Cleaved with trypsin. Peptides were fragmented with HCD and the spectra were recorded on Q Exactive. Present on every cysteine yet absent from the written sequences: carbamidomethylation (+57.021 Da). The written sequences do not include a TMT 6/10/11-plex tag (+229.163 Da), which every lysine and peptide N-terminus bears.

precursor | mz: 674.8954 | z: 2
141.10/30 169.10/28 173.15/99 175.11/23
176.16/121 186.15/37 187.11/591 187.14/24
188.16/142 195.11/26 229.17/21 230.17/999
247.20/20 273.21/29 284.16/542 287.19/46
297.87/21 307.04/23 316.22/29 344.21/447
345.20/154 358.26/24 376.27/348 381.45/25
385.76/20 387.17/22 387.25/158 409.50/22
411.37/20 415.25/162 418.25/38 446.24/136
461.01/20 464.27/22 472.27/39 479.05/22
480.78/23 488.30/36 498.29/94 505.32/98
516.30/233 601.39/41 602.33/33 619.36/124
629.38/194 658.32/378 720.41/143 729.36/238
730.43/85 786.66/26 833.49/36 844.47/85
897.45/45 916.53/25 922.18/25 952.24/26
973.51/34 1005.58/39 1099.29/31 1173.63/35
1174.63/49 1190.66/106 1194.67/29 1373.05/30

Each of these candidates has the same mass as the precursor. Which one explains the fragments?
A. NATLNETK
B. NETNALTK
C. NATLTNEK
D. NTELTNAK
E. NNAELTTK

It is C, NATLTNEK. The number of matched b and y ions is 9 for A, 4 for B, 13 for C, 4 for D and 5 for E.

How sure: confident
Labelled peaks:
cleaved tag 230.17
b1 344.21
y1 376.27
b3 516.30
b4 629.38
b2 415.25
a2 387.25
y4 720.41
y3 619.36
y2 505.32
b3-H2O 498.29
b6 844.47
b5 730.43
a4 601.39
y7 1005.58
y5 833.49
a3 488.30
b7 973.51
y3-NH3 602.33
a1 316.22
y6-H2O 916.53
y1-H2O 358.26